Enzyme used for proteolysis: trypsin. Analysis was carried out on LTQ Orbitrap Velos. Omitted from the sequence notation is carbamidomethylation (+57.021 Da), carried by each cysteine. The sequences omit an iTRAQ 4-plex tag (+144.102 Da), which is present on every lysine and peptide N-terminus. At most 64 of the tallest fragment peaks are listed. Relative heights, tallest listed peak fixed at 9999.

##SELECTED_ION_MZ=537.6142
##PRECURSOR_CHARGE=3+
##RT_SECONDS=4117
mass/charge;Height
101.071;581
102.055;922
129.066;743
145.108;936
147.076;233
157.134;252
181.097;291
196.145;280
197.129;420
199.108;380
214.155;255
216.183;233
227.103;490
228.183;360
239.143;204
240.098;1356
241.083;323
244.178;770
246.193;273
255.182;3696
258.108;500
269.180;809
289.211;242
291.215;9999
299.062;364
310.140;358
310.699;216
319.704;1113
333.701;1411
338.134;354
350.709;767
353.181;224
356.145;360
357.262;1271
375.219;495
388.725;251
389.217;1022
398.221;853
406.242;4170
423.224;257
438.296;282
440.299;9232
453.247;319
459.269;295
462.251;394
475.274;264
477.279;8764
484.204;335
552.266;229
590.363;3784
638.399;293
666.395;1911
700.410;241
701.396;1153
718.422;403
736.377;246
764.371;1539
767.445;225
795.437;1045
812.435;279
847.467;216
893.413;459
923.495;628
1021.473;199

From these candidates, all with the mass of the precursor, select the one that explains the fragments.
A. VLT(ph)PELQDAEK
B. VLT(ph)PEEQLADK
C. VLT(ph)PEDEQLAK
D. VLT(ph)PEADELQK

Answer: B
Matched b and y ions stand at 5 for A, 12 for B, 5 for C and 5 for D.

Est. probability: 0.99
What each peak is:
291.22 y1
440.30 b3-H3PO4
477.28 y3
406.24 y2
590.36 y4
666.40 b5-H3PO4
764.37 b5
240.10 internal-EQ-H2O
357.26 b2
701.40 y5-NH3
795.44 b6-H3PO4
389.22 y2-NH3
145.11 intact tag
102.06 imm(E)
244.18 b1
350.71 y5-H2O++
923.50 b7-H3PO4
101.07 imm(Q)
258.11 internal-EQ
227.10 internal-PE
893.41 b6
718.42 y5
199.11 internal-PE-CO
356.15 internal-PEE
338.13 internal-PEE-H2O
484.20 internal-PEEQ
459.27 y3-H2O
736.38 a5
700.41 y5-H2O
216.18 a1
847.47 y6
239.14 y3++
1021.47 b7